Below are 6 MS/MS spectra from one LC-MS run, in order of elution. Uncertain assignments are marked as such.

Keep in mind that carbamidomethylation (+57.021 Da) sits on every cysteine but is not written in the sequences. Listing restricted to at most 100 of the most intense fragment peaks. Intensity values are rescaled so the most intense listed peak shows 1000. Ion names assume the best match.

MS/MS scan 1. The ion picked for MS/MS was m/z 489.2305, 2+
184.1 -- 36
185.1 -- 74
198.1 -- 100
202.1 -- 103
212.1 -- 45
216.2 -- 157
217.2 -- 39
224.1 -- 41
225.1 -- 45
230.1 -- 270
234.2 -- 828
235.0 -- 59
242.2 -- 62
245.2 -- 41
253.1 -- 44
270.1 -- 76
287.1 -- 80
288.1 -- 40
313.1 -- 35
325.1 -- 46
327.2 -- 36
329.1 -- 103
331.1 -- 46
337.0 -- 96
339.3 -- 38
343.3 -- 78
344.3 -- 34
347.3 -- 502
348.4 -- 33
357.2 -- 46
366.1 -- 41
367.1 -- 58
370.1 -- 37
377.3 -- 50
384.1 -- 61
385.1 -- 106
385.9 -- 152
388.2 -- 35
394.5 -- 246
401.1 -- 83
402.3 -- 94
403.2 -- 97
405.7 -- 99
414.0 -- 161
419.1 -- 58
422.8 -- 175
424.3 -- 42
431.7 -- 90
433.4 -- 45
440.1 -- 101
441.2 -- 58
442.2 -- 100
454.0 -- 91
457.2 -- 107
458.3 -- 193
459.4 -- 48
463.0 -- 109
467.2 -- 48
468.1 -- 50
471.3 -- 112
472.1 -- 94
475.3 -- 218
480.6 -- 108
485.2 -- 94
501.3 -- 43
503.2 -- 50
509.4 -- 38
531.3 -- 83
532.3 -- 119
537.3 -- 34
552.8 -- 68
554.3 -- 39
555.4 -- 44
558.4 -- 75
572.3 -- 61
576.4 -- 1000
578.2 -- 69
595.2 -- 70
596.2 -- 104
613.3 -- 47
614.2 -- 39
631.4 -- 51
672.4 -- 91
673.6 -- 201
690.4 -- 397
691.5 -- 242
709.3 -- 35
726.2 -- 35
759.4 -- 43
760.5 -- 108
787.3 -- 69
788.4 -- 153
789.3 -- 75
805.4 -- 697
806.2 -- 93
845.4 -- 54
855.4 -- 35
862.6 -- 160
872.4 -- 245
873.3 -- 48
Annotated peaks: 234.2 (y2 +SK), 347.3 (y3 +L), 475.3 (y4 +Q), 576.4 (y5 +T), 690.4 (y6 +N), 805.4 (y7 +N(deam)), 403.2 (y7(2+)), 431.7 (y8(2+) +G), 402.3 (b4), 503.2 (b5 +T), 458.3 (y4-NH3), 558.4 (y5-H2O), 672.4 (y6-H2O), 788.4 (y7-NH3), 845.4 (y8-NH3), 270.1 (b3-H2O), 384.1 (b4-H2O), 385.1 (b4-NH3), 485.2 (b5-H2O), 613.3 (b6-H2O), 459.4 (y4-NH3 M+1), 789.3 (y7-NH3 M+1)
What it could be: {"DGN(deam)NTQLSK": "tentative, 55%", "DGNN(deam)TQLSK": "tentative, 40%"}
The doubt is over which residue is modified.
From protein: Protein S100-A11 (S100a11, P50543) | Protein positions: 23-31 | Precursor neutral mass: 976.446 Da

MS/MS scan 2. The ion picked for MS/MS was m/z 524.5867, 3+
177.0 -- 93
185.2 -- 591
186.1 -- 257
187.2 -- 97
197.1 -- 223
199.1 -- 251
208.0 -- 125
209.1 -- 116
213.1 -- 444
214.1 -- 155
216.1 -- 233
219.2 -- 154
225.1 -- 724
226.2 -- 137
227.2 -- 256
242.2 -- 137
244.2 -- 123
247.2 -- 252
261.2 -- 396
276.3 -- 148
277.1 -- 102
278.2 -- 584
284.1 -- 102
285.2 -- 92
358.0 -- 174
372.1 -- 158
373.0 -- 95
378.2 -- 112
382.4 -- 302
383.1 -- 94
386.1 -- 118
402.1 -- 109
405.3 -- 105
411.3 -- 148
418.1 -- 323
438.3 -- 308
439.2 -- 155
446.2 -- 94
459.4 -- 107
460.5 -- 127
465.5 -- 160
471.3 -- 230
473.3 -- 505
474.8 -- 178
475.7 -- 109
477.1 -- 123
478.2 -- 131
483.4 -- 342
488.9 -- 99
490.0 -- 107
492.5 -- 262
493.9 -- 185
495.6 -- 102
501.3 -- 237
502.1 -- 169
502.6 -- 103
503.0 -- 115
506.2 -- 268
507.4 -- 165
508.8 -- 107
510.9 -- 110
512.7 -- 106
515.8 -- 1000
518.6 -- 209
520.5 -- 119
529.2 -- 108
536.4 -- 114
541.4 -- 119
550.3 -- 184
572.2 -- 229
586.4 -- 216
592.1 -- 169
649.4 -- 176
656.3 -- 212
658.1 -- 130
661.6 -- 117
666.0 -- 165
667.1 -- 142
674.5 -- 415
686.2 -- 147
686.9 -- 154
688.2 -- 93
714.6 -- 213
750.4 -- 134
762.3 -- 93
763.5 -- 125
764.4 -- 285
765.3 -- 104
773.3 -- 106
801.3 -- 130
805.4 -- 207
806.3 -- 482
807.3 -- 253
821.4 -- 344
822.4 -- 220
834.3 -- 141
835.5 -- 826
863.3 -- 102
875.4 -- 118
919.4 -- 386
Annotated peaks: 261.2 (y2 +NK), 473.3 (y4 +PD), 586.4 (y5 +L), 714.6 (y6 +K), 536.4 (y10(2+)), 674.5 (y12(2+) +FE), 225.1 (b2 +SH), 372.1 (b3 +F), 501.3 (b4 +E), 572.2 (b5 +A), 686.2 (b6 +N), 801.3 (b7 +N(deam)), 493.9 (b9(2+) +GK), 550.3 (b10(2+) +L), 656.3 (b12(2+) +PD), 438.3 (b12(3+)), 197.1 (a2)
What it could be: {"SHFEANN(deam)GKLPDNK": "fairly confident, 90%", "SHFEAN(deam)NGKLPDNK": "doubtful, 10%"}
The doubt is over which residue is modified.
Mods: deamidation on N7 | Calculated monoisotopic mass: 1570.7376 Da | From protein: Leucine--tRNA ligase, cytoplasmic (Lars1, Q8BMJ2) | Protein positions: 959-972 | Precursor neutral mass: 1570.738 Da

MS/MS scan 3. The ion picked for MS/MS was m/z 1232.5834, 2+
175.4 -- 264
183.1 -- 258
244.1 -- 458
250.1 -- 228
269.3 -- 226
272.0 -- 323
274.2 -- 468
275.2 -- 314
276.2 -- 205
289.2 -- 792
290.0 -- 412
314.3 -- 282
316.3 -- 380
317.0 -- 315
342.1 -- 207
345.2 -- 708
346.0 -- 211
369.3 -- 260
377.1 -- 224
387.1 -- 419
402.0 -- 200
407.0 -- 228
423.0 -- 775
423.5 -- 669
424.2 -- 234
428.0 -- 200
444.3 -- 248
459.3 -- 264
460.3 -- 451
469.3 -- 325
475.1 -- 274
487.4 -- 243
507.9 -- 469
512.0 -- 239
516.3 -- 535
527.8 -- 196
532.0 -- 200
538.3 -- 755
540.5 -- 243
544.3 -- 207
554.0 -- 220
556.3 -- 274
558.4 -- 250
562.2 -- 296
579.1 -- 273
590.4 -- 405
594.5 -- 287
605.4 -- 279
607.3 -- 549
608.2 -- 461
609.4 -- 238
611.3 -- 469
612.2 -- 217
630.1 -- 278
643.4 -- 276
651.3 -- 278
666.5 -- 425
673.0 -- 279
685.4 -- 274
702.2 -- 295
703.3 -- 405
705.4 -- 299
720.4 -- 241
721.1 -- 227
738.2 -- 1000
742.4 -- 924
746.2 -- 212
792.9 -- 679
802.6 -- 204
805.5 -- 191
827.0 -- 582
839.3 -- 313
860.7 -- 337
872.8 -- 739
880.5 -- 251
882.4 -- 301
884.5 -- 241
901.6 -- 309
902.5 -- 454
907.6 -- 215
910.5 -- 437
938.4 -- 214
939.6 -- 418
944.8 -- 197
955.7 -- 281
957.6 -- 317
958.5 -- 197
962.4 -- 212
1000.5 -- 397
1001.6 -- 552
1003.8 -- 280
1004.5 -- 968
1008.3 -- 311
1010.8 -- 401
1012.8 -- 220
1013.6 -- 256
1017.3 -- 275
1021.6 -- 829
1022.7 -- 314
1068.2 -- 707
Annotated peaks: 423.0 (y3 +FTR), 538.3 (y4 +D), 651.3 (y5 +I), 738.2 (y6 +S), 901.6 (y7 +Y), 1000.5 (y8 +V), 444.3 (b4), 607.3 (b5 +Y), 720.4 (b6 +L), 880.5 (b7 +C), 1008.3 (b8 +K), 884.5 (y7-NH3), 183.1 (b2-H2O), 702.2 (b6-H2O)
What it could be: {"VTENYLCKPEDNVYSIDFTR isolated at M+1": "fairly confident, 85%", "VTENYLCKPEDN(deam)VYSIDFTR": "doubtful, 15%"}
The extra dalton could be deamidation or an isotope peak.
Mods: only the fixed ones | Calculated monoisotopic mass: 2462.1424 Da | From protein: Protein unc-119 homolog B (Unc119b, Q8C4B4) | Protein positions: 79-98 | Precursor neutral mass: 2463.152 Da (M+1 peak)

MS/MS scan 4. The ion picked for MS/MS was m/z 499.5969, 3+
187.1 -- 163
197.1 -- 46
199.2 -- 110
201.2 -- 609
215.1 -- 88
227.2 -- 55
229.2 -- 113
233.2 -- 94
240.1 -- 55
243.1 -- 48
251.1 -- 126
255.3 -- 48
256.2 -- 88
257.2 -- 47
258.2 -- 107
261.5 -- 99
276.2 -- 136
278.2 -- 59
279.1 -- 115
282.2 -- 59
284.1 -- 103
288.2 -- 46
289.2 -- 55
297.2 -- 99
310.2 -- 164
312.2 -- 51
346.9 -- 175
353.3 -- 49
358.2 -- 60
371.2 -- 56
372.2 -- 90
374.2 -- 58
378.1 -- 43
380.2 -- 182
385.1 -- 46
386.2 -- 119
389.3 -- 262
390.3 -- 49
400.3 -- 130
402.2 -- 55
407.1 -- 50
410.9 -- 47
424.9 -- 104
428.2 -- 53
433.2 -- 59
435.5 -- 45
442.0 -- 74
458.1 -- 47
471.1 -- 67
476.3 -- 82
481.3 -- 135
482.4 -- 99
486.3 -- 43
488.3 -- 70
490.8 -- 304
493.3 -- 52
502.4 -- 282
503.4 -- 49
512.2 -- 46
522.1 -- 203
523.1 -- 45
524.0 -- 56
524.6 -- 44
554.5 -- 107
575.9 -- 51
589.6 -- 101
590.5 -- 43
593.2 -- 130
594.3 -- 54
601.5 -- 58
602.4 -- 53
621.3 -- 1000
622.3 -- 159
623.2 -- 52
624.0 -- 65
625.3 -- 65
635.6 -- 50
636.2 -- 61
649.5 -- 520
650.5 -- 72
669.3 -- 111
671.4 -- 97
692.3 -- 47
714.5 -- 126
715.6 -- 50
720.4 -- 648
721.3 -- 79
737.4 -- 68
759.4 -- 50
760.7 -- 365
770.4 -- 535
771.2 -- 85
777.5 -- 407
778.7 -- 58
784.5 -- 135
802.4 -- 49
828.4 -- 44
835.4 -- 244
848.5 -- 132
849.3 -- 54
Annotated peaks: 276.2 (y2 +EK), 502.4 (y4 +LL), 649.5 (y5 +F), 777.5 (y6 +Q), 310.2 (b3 +N(deam)GH), 407.1 (b4 +P), 621.3 (b6 +DV), 720.4 (b7 +V), 848.5 (b8 +Q), 424.9 (b8(2+)), 258.2 (y2-H2O), 282.2 (a3), 503.4 (y4 M+1), 622.3 (b6 M+1), 650.5 (y5 M+1), 721.3 (b7 M+1), 778.7 (y6 M+1), 849.3 (b8 M+1)
What it could be: {"N(deam)GHPDVVQFLLEK": "fairly confident, 95%"}
Mods: deamidation on N1 | Calculated monoisotopic mass: 1495.7671 Da | From protein: NAD-capped RNA hydrolase NUDT12 (Nudt12, Q9DCN1) | Protein positions: 56-68 | Precursor neutral mass: 1495.769 Da

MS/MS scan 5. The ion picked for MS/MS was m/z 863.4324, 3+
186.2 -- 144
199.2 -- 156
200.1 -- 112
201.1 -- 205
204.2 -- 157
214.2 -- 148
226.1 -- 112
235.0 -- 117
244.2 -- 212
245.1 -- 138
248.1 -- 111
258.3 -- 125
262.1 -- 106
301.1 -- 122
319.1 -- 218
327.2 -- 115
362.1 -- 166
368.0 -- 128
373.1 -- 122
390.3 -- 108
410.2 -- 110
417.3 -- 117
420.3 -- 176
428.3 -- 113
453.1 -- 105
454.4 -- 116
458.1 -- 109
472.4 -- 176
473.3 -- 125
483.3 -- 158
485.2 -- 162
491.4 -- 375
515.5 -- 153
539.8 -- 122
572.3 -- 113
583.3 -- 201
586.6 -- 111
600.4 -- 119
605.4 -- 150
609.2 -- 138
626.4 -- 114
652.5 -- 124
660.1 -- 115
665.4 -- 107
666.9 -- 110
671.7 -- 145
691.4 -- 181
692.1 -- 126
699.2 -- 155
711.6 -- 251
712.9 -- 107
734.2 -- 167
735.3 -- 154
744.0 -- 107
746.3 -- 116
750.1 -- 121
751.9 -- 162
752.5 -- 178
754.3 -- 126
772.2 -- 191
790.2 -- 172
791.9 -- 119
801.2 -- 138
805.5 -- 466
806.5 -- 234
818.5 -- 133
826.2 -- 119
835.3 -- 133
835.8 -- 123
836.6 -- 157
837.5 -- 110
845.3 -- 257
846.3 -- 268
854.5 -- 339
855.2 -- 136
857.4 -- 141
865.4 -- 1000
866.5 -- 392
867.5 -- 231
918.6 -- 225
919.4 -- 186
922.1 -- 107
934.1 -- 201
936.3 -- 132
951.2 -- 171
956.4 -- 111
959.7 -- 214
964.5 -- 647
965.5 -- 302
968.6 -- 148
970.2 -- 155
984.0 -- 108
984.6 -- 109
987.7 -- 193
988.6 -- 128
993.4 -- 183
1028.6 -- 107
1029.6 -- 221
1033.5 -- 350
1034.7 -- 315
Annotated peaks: 204.2 (y2 +GK), 319.1 (y3 +D), 420.3 (y4 +T), 491.4 (y5 +A), 691.4 (y7 +SL), 805.5 (y8 +N), 1033.5 (y10 +DI), 417.3 (b3 +RLF), 665.4 (b5 +TF), 752.5 (b6 +S), 865.4 (b7 +L), 964.5 (b8 +V), 692.1 (b12(2+)), 918.6 (y9 or y18(2+)), 806.5 (y8 M+1), 866.5 (b7 M+1), 965.5 (b8 M+1)
What it could be: {"RLFTFSLVNSCGTADINSLATDGK isolated at M+1": "confident, 99%"}
Mods: only the fixed ones | Calculated monoisotopic mass: 2586.2748 Da | From protein: Ubiquitin carboxyl-terminal hydrolase 4 (Usp4, P35123) | Protein positions: 704-727 | Precursor neutral mass: 2587.275 Da (M+1 peak)

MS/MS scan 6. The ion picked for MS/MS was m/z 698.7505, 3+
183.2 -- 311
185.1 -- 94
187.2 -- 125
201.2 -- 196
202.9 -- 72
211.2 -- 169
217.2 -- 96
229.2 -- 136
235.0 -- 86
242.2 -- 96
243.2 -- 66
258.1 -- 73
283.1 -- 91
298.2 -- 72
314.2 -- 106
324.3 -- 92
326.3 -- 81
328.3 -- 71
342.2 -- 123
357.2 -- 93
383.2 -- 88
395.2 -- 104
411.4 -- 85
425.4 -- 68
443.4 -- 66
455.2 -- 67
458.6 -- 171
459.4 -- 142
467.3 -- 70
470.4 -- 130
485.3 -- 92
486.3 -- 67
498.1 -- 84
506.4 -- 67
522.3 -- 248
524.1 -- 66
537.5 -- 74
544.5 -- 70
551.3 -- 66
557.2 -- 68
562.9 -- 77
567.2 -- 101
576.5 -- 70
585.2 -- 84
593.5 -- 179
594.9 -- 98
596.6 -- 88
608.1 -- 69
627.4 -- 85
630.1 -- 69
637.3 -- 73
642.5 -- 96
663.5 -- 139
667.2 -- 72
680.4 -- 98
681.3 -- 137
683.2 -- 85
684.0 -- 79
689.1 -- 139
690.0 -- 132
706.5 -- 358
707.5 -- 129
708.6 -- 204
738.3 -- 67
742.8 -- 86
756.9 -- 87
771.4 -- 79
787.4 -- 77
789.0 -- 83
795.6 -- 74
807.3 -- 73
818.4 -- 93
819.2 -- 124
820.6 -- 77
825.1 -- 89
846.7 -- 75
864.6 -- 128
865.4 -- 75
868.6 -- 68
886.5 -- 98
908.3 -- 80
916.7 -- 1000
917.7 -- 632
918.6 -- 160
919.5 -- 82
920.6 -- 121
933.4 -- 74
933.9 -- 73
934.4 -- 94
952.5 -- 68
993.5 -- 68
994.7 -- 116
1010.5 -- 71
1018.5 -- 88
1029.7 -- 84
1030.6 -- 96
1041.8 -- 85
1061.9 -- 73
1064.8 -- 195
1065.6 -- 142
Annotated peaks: 522.3 (y4), 593.5 (y5 +A), 706.5 (y6 +L), 916.7 (y8 +PI), 1029.7 (y9 +L), 933.4 (y17(2+)), 229.2 (b2 +LD), 342.2 (b3 +L), 470.4 (b4 +Q), 567.2 (b5 +P), 680.4 (b6 +I), 864.6 (b8 +LA), 993.5 (b9 +E), 1064.8 (b10 +A), 211.2 (b2-H2O), 324.3 (b3-H2O), 201.2 (a2), 314.2 (a3), 865.4 (b8 M+1), 917.7 (y8 M+1), 1065.6 (b10 M+1)
What it could be: {"LDLQPILAEALPILASFLR isolated at M+1": "confident, 99%"}
Mods: none | Calculated monoisotopic mass: 2092.2296 Da | From protein: Cullin-associated NEDD8-dissociated protein 2 (Cand2, Q6ZQ73) | Protein positions: 643-661 | Precursor neutral mass: 2093.230 Da (M+1 peak)

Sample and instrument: In terms of species, the sample is from Mus musculus. The sample was digested using trypsin. Acquisition details: instrument Orbitrap Eclipse, fragmentation HCD. Fragment tolerance: 0.5 m/z.